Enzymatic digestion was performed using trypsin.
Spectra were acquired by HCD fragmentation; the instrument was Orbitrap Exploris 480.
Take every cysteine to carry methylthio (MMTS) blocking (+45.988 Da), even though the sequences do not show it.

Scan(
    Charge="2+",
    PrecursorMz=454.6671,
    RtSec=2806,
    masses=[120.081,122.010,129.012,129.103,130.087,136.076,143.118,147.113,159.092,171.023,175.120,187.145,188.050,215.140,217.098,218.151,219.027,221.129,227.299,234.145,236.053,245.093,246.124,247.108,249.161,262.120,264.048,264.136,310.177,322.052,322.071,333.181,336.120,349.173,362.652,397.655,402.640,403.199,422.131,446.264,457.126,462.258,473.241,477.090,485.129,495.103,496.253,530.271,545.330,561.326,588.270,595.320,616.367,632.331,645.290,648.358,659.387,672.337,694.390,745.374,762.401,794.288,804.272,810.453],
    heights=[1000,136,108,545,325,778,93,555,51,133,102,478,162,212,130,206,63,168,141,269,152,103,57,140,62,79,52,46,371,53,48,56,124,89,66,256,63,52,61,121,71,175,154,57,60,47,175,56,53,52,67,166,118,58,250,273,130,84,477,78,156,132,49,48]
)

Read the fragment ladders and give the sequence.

The precursor sits at m/z 454.6671 with charge 2+, so the neutral mass is 907.320 Da.

y series from the C-terminal end, starting value H2O + H+ (19.018):
y1 147.113: +128.095 = K
y2 310.177: +163.064 = Y
y3 473.241: +163.064 = Y
y4 588.270: +115.029 = D
y5 645.290: +57.020 = G
y6 794.288: +148.998 = C(+45.99)
Beyond the last y ion, up to the whole peptide (MH+): 114.04 = N

The matching peptide is NCGDYYK; 907.320 Da is its calculated mass.

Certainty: 0.99
Interpreted peaks:
129.103	y1-18
130.087	y1-17
136.076	imm(Y)
147.113	y1
236.053	a2
264.048	b2
310.177	y2
322.052	int(CGD)
336.120	int(GDY)
473.241	y3
588.270	y4
645.290	y5
794.288	y6